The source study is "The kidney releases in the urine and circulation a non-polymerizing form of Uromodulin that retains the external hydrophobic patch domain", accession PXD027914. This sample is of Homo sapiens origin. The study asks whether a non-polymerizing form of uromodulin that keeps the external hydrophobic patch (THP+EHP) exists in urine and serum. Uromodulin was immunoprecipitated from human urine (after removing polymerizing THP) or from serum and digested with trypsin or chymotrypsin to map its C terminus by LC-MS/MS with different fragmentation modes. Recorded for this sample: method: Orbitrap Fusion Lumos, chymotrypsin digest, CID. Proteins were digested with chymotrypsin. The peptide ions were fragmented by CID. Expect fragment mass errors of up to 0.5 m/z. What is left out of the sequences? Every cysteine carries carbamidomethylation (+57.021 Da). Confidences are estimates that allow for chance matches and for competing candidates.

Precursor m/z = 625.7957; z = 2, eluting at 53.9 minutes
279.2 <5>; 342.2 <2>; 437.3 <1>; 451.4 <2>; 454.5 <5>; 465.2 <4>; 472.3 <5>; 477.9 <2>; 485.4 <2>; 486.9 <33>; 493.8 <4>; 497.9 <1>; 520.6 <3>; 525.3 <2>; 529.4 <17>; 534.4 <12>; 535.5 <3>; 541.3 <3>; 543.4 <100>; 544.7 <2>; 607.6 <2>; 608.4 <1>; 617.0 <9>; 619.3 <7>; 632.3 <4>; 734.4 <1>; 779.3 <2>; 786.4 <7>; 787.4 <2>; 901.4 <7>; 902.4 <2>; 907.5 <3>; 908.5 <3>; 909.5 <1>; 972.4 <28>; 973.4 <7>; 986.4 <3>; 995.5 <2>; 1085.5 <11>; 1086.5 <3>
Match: VRTDCPGDALF, probability 99%
PTMs: only the fixed ones
Precursor mass error: +0.6 ppm
Explained intensity: 80%
Bonds covered: 7 of 10
Protein's organism: Homo sapiens
Observed mass: 1249.577 Da
Marked peaks: 279.2 -> y2, 465.2 -> y4, 472.3 -> b4, 486.9 -> b9²⁺, 534.4 -> b10-H2O²⁺, 543.4 -> b10²⁺, 617.0 -> prec-H2O²⁺, 619.3 -> y6, 632.3 -> b5, 779.3 -> y7, 786.4 -> b7, 787.4 -> b7 M+1, 901.4 -> b8, 902.4 -> b8 M+1, 972.4 -> b9, 973.4 -> b9 M+1, 995.5 -> y9, 1085.5 -> b10, 1086.5 -> b10 M+1